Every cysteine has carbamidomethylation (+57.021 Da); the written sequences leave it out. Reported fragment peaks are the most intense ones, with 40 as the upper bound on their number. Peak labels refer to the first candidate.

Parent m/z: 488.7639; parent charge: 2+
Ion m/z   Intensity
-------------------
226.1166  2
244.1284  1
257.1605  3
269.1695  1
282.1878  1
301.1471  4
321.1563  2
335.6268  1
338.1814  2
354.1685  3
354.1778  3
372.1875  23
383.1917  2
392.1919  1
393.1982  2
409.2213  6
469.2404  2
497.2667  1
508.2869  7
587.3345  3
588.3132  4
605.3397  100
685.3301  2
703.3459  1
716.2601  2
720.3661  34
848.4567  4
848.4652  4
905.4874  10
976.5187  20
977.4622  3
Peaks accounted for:
338.1814	y2 +YR
409.2213	y3 +A
508.2869	y4 +V
605.3397	y5 +P
720.3661	y6 +D
848.4652	y7 +K
905.4874	y8 +G
257.1605	b3 +AGK
372.1875	b4 +D
469.2404	b5 +P
321.1563	y2-NH3
392.1919	y3-NH3
588.3132	y5-NH3
703.3459	y6-NH3
354.1778	b4-H2O
226.1166	b5-H2O(2+)
393.1982	b8-NH3(2+)
976.5187	precursor
244.1284	internal-KD
383.1917	internal-DPVA
Rank 1: AGKDPVAYR
Posterior probability: 99%
Chemical formula: C43H69N13O13; Calculated monoisotopic mass: 975.5138 Da; Matched intensity: 91%; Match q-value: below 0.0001; Protein's organism: Caulobacter vibrioides; Precursor neutral mass: 975.513 Da; Residues the ladder does not order: Y8-R9

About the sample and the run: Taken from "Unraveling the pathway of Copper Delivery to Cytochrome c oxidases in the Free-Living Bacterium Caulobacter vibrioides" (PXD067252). The sample under study is from Caulobacter vibrioides NA1000. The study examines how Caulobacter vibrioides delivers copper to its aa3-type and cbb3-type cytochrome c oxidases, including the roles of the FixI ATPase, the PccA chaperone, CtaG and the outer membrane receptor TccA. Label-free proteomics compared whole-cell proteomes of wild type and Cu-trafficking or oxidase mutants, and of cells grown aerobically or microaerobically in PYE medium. Conditions of this sample: strain: NA1000; material: whole cells. Digested with trypsin. Data acquired on timsTOF Pro.